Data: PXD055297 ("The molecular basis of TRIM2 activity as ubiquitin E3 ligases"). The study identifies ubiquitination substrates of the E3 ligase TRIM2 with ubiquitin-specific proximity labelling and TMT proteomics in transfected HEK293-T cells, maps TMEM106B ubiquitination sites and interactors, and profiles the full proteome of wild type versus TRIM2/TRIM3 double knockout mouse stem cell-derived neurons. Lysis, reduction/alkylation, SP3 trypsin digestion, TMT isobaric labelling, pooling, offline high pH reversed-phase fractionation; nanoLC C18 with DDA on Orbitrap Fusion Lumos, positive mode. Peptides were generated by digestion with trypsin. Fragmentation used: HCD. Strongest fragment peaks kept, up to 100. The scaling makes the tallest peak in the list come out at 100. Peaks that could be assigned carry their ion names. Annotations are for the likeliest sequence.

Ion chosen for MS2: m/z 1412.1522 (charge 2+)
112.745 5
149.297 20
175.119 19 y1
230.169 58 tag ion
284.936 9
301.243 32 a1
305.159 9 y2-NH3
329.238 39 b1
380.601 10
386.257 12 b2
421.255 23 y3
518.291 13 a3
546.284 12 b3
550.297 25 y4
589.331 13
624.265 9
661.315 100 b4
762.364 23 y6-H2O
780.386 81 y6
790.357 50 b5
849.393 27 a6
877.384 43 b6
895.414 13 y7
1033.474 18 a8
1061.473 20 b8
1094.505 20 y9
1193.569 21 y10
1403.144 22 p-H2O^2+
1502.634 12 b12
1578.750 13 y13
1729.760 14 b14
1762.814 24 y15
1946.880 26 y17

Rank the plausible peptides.
1. (+229.16)-VGC(+57.02)DESPSPSEQQVAQDTEEVFR [99%]

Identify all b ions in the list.
b1, b2, b3, b4, b5, b6, b8, b12 and b14.

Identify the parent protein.
Bcl-2 homologous antagonist/killer (Bak1, O08734, Mus musculus), residues 12 to 34.